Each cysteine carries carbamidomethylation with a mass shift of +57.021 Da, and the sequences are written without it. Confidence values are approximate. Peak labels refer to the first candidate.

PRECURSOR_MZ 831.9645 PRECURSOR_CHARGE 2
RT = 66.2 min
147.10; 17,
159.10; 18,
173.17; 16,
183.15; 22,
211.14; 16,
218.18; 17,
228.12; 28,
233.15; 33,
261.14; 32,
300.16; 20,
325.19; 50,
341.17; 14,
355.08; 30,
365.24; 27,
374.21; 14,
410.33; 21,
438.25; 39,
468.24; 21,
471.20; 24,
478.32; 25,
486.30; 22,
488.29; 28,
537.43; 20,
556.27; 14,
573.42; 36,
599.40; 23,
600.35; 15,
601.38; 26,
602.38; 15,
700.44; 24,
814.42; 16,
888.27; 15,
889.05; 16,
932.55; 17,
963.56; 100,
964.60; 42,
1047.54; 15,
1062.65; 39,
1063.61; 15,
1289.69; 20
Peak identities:
147.10 → y1
218.18 → y2
365.24 → y3
478.32 → y4
963.56 → y9
1062.65 → y10
1289.69 → y12
261.14 → b2
374.21 → b3
488.29 → b4
601.38 → b5
700.44 → b6
471.20 → b4-NH3
233.15 → a2
573.42 → a5
964.60 → y9 M+1
1063.61 → y10 M+1
Putative peptide: YPLNIVPSDSVLFAK
Confidence: 99%
PTMs: none; Elemental formula: C79H123N17O22; Calculated monoisotopic mass: 1661.9029 Da; Precursor mass error: +7.0 ppm; Explained intensity: 52%; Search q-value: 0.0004; Taxon: Trypanosoma brucei; Measured neutral mass: 1661.914 Da; Order not fixed by the main ion series: Y1-P2, P7-V11

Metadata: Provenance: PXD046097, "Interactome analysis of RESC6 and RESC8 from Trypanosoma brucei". The sample was taken from Trypanosoma brucei. Proteins were digested with trypsin. Fragment spectra were generated by HCD and measured on Orbitrap Fusion Lumos. Fragment tolerance: 0.5 m/z.